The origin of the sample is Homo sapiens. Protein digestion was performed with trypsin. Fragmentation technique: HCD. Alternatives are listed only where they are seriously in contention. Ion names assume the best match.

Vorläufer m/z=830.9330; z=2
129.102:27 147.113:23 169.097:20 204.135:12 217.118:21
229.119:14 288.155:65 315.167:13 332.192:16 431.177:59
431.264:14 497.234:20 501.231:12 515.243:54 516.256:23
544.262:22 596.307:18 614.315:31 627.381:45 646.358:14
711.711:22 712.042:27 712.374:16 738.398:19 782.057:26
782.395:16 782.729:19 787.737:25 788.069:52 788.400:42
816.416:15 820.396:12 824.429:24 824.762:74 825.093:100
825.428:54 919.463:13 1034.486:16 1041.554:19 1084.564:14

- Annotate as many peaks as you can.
  147.113 = y1 +K, 204.135 = y2 +G, 332.192 = y3 +Q, 431.264 = y4 +V, 627.381 = y6 +PV, 1041.554 = y10, 646.358 = y12++ +HL, 738.398 = y14++ +PS, 820.396 = b8, 919.463 = b9 +V, 1034.486 = b10 +D, 129.102 = y1-H2O, 315.167 = y3-NH3

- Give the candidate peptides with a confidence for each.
  ANPSHLEAVDPVVQGK
Confidence: 99%
Lower-ranked matches: none close